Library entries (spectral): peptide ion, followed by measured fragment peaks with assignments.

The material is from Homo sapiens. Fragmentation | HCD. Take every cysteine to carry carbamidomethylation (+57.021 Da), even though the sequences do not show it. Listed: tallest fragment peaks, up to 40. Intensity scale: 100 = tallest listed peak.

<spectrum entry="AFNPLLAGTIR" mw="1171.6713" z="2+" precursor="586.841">
<mz_values>120.081 136.075 175.119 183.149 191.117 211.144 212.102 219.112 262.118 288.132 288.201 290.112 296.149 308.160 324.144 324.228 325.186 333.155 420.767 430.204 438.272 439.756 446.271 460.762 468.784 469.280 477.787 492.281 509.309 517.308 526.265 630.391 639.345 743.473 822.514 823.503 840.527 954.570 965.541 1112.612</mz_values>
<intensity_values>22 2 4 9 34 7 5 26 9 2 2 3 3 3 5 3 9 8 17 2 3 2 20 10 2 2 4 2 2 44 3 44 2 16 2 2 100 22 4 9</intensity_values>
<ann>"imm F" "" "y1+" "int(PL-CO)" "a2+" "int(PL)" "int(NP)" "b2+" "int(FN)" "" "y2+" "" "" "" "" "int(PLL)" "int(NPL)" "b3+" "y8++" "b4+" "int(NPLL)" "" "y4+" "" "y9-H2O++" "y9-NH3++" "y9++" "" "" "y5+" "b5-NH3+" "y6+" "b6-NH3+" "y7+" "y8-H2O+" "y8-NH3+" "y8+" "y9+" "" ""</ann>
</spectrum>
Confidence in the match: very strong, 99%

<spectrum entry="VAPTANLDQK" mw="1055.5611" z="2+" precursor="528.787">
<mz_values>120.081 129.102 143.118 147.112 157.133 171.112 175.118 181.096 185.128 199.107 257.159 258.144 275.170 331.657 340.148 363.195 384.188 390.196 435.225 443.733 503.280 514.258 531.323 565.254 612.299 613.314 617.322 646.351 662.309 670.354 688.359 696.364 714.370 745.415 789.408 799.388 842.410 874.468 886.461 945.492</mz_values>
<intensity_values>13 20 25 5 6 35 12 6 19 15 14 27 23 7 6 12 6 5 5 100 5 6 13 5 25 5 7 35 22 5 35 12 15 17 37 14 5 24 37 21</intensity_values>
<ann>"" "y1-H2O+" "a2+" "y1+" "" "b2+" "" "int(PT-H2O)" "" "int(PT)" "y2-H2O+" "y2-NH3+" "y2+" "" "" "" "int(PTAN)" "y3+" "" "y8++" "y4+" "" "" "" "int(PTANLD)" "" "y5+" "" "" "y6-H2O+" "y6+" "" "" "" "y7+" "" "" "" "y8+" ""</ann>
</spectrum>
Confidence in the match: very strong, 99%

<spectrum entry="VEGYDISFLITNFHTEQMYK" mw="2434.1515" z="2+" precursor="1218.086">
<mz_values>201.124 227.103 229.118 286.139 310.177 336.117 421.206 441.216 447.151 465.163 564.229 663.310 753.311 762.310 799.359 812.360 847.370 847.872 896.905 911.416 936.428 1083.508 1104.529 1165.477 1168.529 1197.535 1209.592 1282.585 1296.512 1297.542 1298.579 1411.665 1522.610 1524.749 1636.655 1671.819 1758.854 1792.794 1872.936 1986.970</mz_values>
<intensity_values>34 23 41 31 21 24 23 19 25 31 37 18 15 21 33 23 44 51 34 16 37 23 17 37 16 35 18 16 23 15 100 68 57 60 17 33 71 23 15 18</intensity_values>
<ann>"a2+" "" "b2+" "b3+" "y2+" "int(GYD)" "" "y3+" "" "int(EGYD)" "b5+" "" "" "" "y6+" "" "" "" "" "b8+" "y7+" "" "" "" "" "y9+" "" "" "" "" "y10+" "y11+" "" "y12+" "" "y13+" "y14+" "" "" "y16+"</ann>
</spectrum>
Confidence in the match: very strong, 99%

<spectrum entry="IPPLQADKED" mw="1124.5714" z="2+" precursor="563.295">
<mz_values>110.072 126.056 129.103 134.045 143.119 147.113 175.120 183.150 195.114 211.145 215.140 226.119 244.131 245.078 308.197 315.131 339.205 391.184 410.242 426.201 431.228 436.258 440.235 506.209 506.752 525.269 555.248 577.250 622.322 639.351 653.367 687.305 688.284 705.308 750.419 764.397 782.408 818.395 915.445 1012.497</mz_values>
<intensity_values>8 15 38 9 8 8 12 100 13 50 8 15 7 39 11 10 28 19 11 9 10 17 9 12 42 36 9 19 33 9 18 10 26 9 28 36 21 11 79 9</intensity_values>
<ann>"" "" "" "y1+" "" "" "" "a2+" "int(PP)" "b2+" "" "" "int(DK)" "y2-H2O+" "b3+" "int(QAD)" "int(PLQ)" "y3+" "int(PLQA)" "" "" "int(PPLQ)" "" "y4+" "y9++" "int(PLQAD)" "" "y5+" "int(PPLQAD)" "" "int(PLQADK)" "" "y6-NH3+" "y6+" "" "" "" "y7+" "y8+" "y9+"</ann>
</spectrum>
Confidence in the match: very strong, 99%